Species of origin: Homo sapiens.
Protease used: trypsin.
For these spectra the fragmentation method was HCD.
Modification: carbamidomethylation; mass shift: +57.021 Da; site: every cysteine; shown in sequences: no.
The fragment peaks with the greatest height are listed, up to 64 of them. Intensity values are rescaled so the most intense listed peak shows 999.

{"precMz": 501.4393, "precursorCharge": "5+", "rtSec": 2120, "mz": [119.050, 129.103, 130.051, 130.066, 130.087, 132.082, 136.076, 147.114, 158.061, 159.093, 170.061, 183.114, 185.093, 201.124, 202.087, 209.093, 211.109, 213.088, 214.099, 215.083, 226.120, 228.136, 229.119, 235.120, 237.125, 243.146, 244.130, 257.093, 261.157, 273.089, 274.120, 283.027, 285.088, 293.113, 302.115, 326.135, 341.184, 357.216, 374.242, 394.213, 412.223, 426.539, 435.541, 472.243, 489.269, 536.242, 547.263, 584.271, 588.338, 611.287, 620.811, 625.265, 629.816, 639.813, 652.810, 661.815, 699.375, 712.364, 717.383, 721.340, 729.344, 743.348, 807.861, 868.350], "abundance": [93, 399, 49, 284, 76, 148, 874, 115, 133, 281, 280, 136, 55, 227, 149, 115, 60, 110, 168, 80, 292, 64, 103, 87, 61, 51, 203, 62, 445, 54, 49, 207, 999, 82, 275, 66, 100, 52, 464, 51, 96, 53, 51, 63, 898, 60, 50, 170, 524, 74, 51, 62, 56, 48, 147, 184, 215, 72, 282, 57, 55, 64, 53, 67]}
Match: WDPDKAGDKPHM[+15.9949]QTYEVDLNK
Estimated confidence: probable
PTMs: oxidation on M12
Monoisotopic mass: 2502.1485 Da
Precursor error: +4.6 ppm
Share of listed intensity explained: 59%
Bonds covered: 7 of 20
Protein match: Succinate dehydrogenase [ubiquinone] iron-sulfur subunit, mitochondrial (SDHB, P21912)
Location: 47-67
Order taken from the database: W1-D2, P3-Y15
What each peak is: 129.103 = y1-H2O, 130.087 = y1-NH3, 136.076 = immonium Y, 147.114 = y1, 159.093 = immonium W, 185.093 = internal-DP-CO, 201.124 = internal-EV-CO, 211.109 = internal-EV-H2O, 213.088 = internal-DP, 228.136 = internal-LN, 229.119 = internal-EV, 235.120 = internal-PH, 243.146 = y2-H2O, 244.130 = y2-NH3, 261.157 = y2, 274.120 = a2, 293.113 = internal-YE, 302.115 = b2, 341.184 = internal-PDK, 357.216 = y3-NH3, 374.242 = y3, 412.223 = internal-PDKA, 472.243 = y4-NH3, 489.269 = y4, 584.271 = internal-PDKAGD, 588.338 = y5, 625.265 = b5-NH3, 699.375 = y6-H2O, 717.383 = y6, 868.350 = b8-NH3